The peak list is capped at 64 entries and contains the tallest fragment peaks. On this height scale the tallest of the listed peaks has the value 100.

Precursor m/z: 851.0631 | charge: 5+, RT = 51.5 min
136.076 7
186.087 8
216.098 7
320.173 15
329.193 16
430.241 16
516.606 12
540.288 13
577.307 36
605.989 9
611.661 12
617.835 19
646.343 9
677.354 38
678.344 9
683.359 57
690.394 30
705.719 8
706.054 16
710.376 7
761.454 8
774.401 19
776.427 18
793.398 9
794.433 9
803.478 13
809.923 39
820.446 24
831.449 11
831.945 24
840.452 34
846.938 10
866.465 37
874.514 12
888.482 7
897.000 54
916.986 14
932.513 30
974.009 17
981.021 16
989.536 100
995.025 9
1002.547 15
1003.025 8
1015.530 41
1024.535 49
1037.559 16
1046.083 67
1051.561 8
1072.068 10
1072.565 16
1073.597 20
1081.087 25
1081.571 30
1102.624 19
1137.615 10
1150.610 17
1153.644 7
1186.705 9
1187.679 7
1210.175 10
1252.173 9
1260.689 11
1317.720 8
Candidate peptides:
#1 YRPQTFKDVVGQQAITNTLLNAIQNNHLAQALLFTGPR (prob. 0.99)
Elemental formula: C190H304N56O55
Theoretical neutral mass: 4250.2713 Da
Precursor mass error: +1.8 ppm
Matched intensity: 84%
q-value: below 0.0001
Species: Cellulophaga lytica
Assigned peaks: 329.193: y3 +GPR, 430.241: y4 +T, 577.307: y5 +F, 690.394: y6 +L, 803.478: y7 +L, 874.514: y8 +A, 1073.597: y10 +AQ, 1186.705: y11 +L, 776.427: y14++ +NNH, 840.452: y15++ +Q, 897.000: y16++ +I, 932.513: y17++ +A, 989.536: y18++ +N, 1046.083: y19++ +L, 1102.624: y20++ +L, 1210.175: y22++ +NT, 1260.689: y23++ +T, 1153.644: y32+++, 320.173: b2 +YR, 646.343: b5 +PQT, 793.398: b6 +F, 617.835: b10++, 710.376: b12++ +GQ, 774.401: b13++ +Q, 516.606: b13+++, 809.923: b14++ +A, 540.288: b14+++, 866.465: b15++ +I, 916.986: b16++ +T, 611.661: b16+++, 974.009: b17++ +N, 1024.535: b18++ +T, 683.359: b18+++, 1081.087: b19++ +L, 1137.615: b20++ +L, 820.446: b22+++ +NA, 831.449: y15-H2O++, 831.945: y15-NH3++, 888.482: y16-NH3++, 981.021: y18-NH3++, 1037.559: y19-NH3++, 1252.173: y23-NH3++, 1015.530: b18-H2O++, 1072.068: b19-H2O++, 1072.565: b19-NH3++, 186.087: int. GQ, 216.098: int. TN, 136.076: immonium Y

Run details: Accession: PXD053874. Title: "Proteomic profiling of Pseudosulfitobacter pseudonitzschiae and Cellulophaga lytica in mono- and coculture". Organisms in this study: Cellulophaga lytica and Pseudosulfitobacter pseudonitzschiae. Conditions of this sample: material: cells from agar colonies; medium: RMAR agar (1.2% agar). The protein sample was treated with trypsin for digestion. Mass spectrometer: Orbitrap Exploris 480. Fragmentation method: HCD.